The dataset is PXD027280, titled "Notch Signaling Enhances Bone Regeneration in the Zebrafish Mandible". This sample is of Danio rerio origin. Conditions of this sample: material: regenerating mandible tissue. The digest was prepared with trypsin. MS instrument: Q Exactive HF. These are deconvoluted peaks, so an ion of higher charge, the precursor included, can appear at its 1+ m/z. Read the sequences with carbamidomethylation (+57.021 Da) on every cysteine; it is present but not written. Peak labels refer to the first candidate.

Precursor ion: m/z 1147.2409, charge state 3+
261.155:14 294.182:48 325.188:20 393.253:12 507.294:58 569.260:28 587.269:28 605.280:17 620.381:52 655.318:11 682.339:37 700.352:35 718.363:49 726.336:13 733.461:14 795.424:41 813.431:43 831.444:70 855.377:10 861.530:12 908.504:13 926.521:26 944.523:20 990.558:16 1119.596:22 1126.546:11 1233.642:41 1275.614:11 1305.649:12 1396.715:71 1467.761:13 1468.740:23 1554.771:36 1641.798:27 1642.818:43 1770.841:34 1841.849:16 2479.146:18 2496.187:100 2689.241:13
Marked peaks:
mz,ion
294.182,y2+
393.253,y3+
507.294,y4+
620.381,y5+
733.461,y6+
861.530,y7+
990.558,y8+
1119.596,y9+
1233.642,y10+
1396.715,y11+
1467.761,y12+
1554.771,y13+
1641.798,y14+
1770.841,y15+
2496.187,y22+
605.280,b6+
718.363,b7+
831.444,b8+
944.523,b9+
2479.146,y22-NH3+
587.269,b6-H2O+
700.352,b7-H2O+
813.431,b8-H2O+
926.521,b9-H2O+
2689.241,b25-H2O+
Rank 1: DSTTSLLLLPVTENNAESSAYNEEQILNVFK [confident, 99%]
Modifications: none
Molecular formula: C150H239N37O55
Monoisotopic mass: 3438.7042 Da
Protein match: Epiplakin isoform X1 (eppk1, A0AC58HX54)
Residues: 1410-1440
Organism: Danio rerio
Neutral mass: 3438.701 Da